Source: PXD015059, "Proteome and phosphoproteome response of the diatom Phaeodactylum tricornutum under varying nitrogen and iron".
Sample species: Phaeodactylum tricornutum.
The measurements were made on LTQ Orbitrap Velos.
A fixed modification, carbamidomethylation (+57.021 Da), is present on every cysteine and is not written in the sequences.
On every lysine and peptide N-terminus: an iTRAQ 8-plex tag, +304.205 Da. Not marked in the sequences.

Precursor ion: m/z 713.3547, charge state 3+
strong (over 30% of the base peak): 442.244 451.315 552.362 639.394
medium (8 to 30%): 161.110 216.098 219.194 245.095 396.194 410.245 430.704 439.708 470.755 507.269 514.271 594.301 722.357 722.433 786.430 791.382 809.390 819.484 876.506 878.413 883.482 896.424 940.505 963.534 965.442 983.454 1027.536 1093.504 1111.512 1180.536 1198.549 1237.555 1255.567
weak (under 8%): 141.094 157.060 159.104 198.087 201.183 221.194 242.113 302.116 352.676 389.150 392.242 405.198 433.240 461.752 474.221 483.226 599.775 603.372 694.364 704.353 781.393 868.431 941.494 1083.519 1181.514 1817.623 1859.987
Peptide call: SDSQSSSQSGPM[+15.9949]STK (fairly high)
Molecular formula: C71[13C]14H144N24[15N]2O35S; Cleavages seen: 14 of 14; Measured neutral mass: 2137.042 Da
Marked peaks: int SQ-H2O 198.087 | int SQ 216.098 | int SGP 242.113 | int PM[+15.9949] 245.095 | int GPM[+15.9949] 302.116 | int SGPM[+15.9949] 389.150 | b1 392.242 | y5-CH4SO++ 410.245 | y5-H2O++ 433.240 | y5++ 442.244 | y1 451.315 | y6-H2O++ 461.752 | y6++ 470.755 | b2 507.269 | y7++ 514.271 | y2 552.362 | b3 594.301 | y3 639.394 | a4 694.364 | b4-H2O 704.353 | b4 722.357 | y4-CH4SO 722.433 | a5 781.393 | y4 786.430 | b5-H2O 791.382 | b5 809.390 | y5-CH4SO 819.484 | a6 868.431 | y6-CH4SO 876.506 | b6-H2O 878.413 | y5 883.482 | b6 896.424 | y6 940.505 | y6 13C 941.494 | y7-CH4SO 963.534 | b7-H2O 965.442 | b7 983.454 | y7 1027.536 | a8 1083.519 | b8-H2O 1093.504 | b8 1111.512 | b9-H2O 1180.536 | b9-NH3 1181.514 | b9 1198.549 | b10-H2O 1237.555 | b10 1255.567